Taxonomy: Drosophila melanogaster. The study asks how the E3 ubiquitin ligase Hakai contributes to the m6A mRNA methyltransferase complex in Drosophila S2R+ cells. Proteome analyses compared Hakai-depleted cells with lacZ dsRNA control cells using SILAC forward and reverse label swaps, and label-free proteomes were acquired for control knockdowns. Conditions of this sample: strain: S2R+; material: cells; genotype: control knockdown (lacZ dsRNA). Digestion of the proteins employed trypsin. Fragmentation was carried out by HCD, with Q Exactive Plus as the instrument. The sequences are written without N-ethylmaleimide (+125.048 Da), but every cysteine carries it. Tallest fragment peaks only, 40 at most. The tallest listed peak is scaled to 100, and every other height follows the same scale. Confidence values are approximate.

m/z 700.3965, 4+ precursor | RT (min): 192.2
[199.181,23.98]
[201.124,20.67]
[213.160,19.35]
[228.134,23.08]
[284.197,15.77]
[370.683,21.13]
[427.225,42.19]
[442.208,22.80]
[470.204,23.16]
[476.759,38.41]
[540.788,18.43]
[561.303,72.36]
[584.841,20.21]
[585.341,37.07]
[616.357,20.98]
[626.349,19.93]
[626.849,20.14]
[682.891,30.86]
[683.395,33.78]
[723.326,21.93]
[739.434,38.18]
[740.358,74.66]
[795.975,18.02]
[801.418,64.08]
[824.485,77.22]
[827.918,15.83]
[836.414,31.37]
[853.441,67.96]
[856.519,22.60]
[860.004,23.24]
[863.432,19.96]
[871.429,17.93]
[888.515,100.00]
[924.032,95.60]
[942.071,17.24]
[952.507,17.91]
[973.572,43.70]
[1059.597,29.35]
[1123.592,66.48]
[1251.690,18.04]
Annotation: -
Proposed peptide: no confident match